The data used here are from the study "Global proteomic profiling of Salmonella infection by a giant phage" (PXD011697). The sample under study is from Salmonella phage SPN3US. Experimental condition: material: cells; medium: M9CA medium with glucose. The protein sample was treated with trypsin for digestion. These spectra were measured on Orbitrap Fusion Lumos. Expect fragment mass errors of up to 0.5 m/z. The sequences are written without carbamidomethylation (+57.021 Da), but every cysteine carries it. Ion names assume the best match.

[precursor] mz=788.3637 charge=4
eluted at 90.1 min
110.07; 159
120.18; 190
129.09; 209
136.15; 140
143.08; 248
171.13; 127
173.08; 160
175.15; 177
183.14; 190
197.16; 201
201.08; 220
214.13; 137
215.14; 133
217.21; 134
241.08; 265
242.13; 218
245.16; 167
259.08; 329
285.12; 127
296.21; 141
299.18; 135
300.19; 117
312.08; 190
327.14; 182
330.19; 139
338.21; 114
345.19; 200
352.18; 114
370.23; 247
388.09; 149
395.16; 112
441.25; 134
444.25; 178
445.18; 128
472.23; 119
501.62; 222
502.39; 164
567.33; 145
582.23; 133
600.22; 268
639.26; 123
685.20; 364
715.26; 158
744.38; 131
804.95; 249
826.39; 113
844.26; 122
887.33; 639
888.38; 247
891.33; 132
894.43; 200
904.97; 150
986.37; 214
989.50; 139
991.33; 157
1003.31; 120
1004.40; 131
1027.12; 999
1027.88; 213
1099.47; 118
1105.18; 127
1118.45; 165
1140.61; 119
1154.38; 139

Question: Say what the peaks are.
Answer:
| m/z | ion |
|---|---|
| 175.15 | y1 +R |
| 472.23 | y3 +HC |
| 600.22 | y4 +Q |
| 715.26 | y5 +D |
| 844.26 | y6 +E |
| 991.33 | y7 +F |
| 1154.38 | y8 +Y |
| 804.95 | y12^2 |
| 904.97 | y14^2 +AE |
| 1027.12 | y16^2 +PF |
| 685.20 | y16^3 |
| 1105.18 | y18^2 +GV |
| 1140.61 | y19^2 +A |
| 201.08 | b2 +EA |
| 330.19 | b3 +E |
| 582.23 | y4-H2O |
| 826.39 | y6-H2O |
| 183.14 | b2-H2O |
| 312.08 | b3-H2O |
| 441.25 | b4-H2O |
| 173.08 | a2 |
| 110.07 | H immonium |
| 120.18 | F immonium |
| 136.15 | Y immonium |

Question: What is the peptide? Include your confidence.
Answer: EAEEELGIAGVPFAEHGLFYFEDQHCR
Confidence in the match: 0.99

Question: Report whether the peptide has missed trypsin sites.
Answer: Count: 0.